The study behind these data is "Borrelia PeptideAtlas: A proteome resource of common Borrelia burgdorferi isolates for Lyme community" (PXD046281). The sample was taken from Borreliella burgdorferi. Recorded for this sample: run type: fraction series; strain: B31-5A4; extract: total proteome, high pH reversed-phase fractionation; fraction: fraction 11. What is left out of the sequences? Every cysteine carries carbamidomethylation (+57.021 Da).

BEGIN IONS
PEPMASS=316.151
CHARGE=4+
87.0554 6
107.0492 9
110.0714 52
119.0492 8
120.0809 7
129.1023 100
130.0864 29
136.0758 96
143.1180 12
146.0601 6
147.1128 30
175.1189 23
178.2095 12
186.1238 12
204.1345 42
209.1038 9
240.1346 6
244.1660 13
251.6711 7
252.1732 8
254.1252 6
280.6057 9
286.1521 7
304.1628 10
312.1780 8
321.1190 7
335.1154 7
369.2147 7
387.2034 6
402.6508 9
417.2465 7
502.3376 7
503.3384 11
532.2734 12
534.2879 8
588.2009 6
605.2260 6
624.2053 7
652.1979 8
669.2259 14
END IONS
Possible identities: no reliable match
Measured neutral mass: 1260.575 Da